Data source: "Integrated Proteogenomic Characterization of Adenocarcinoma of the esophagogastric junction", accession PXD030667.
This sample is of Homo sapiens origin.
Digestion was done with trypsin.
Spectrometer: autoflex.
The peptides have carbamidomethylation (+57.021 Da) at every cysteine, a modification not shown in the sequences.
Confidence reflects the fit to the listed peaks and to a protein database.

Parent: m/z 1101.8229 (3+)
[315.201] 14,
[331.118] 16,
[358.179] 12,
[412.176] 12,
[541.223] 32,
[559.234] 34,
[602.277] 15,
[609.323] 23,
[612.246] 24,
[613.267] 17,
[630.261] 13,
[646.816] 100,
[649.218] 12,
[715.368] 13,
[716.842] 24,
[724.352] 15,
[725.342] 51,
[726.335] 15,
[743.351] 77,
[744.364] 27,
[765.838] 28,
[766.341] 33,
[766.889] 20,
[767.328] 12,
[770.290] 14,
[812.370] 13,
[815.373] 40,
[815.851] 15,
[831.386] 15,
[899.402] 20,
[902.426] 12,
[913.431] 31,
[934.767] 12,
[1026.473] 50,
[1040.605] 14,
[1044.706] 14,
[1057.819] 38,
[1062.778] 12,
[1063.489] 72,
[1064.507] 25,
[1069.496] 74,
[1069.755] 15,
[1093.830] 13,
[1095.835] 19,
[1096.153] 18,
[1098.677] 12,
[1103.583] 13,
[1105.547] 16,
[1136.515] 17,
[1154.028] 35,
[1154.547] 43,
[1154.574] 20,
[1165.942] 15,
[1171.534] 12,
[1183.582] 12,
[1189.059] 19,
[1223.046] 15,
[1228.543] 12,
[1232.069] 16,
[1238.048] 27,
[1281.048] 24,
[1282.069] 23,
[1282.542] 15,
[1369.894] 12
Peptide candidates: {"EGLSGDALSS(+79.97)PSAPEPVVGT(+79.97)PDDKLDADYIK": 0.75, "EGLSGDALSSPS(+79.97)APEPVVGT(+79.97)PDDKLDADYIK": 0.05, "EGLSGDALS(+79.97)SPSAPEPVVGT(+79.97)PDDKLDADYIK": 0.05}
Protein: SEC14-like protein 1 (SEC14L1, Q92503)
Protein positions: 215-245
Measured neutral mass: 3302.447 Da
Annotated peaks for the leading candidate: [(541.223, "b6-18"), (559.234, "b6"), (602.277, "a7"), (609.323, "y5"), (630.261, "b7"), (646.816, "y11^2+"), (716.842, "y13-98^2+"), (724.352, "y6"), (725.342, "b8-18"), (743.351, "b8"), (765.838, "y13^2+"), (766.341, "y13^2+ isotope"), (812.370, "b9-18"), (815.373, "y14^2+"), (899.402, "b10-98"), (913.431, "y16^2+"), (1026.473, "y18^2+"), (1095.835, "precursor-18^3+"), (1096.153, "precursor-17^3+"), (1154.028, "y21^2+"), (1154.547, "b13-98"), (1228.543, "y22-18^2+"), (1232.069, "y23-98^2+"), (1281.048, "y23^2+"), (1282.069, "b25-17^2+")]